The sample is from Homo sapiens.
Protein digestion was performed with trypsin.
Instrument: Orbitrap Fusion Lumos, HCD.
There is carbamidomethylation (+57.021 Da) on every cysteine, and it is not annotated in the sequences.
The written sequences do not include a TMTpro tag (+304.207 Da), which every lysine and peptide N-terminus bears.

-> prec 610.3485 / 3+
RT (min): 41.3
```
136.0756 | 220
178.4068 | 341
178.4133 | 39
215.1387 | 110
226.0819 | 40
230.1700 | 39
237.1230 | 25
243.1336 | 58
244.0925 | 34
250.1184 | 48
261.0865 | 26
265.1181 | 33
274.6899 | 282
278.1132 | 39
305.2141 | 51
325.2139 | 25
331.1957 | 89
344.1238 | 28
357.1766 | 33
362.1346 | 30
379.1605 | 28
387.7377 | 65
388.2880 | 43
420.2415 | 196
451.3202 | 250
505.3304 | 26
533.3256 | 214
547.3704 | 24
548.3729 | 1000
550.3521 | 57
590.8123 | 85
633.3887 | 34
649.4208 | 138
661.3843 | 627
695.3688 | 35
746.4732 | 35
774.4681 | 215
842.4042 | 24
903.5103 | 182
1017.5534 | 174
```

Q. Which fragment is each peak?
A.
mz,ion
136.0756,immonium Y
215.1387,internal-LE-CO
226.0819,internal-EN-H2O
237.1230,internal-YT-CO
243.1336,internal-LE
244.0925,internal-EN
250.1184,internal-NY-CO
265.1181,internal-YT
274.6899,y2^2
278.1132,internal-NY
305.2141,cleaved tag
325.2139,y3^2
357.1766,internal-LEN
379.1605,internal-NYT
420.2415,b1
451.3202,y1
505.3304,a2
533.3256,b2
548.3729,y2
633.3887,a3
649.4208,y3
661.3843,b3
746.4732,a4
774.4681,b4
903.5103,b5
1017.5534,b6

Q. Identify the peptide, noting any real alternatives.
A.
* DIQLENYTPK 0.99

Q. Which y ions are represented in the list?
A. y1, y2 and y3.

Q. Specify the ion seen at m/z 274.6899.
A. Ion y2^2 is the peak at m/z 274.6899: the last 2 residues (PK), charge 2+.

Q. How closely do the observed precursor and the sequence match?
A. A theoretical m/z of 610.3482 puts the error at +0.5 ppm.

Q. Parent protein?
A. UL16-binding protein 2 (ULBP2, Q9BZM5), residues 107 to 116 (not unique: other genes encoding it, 1).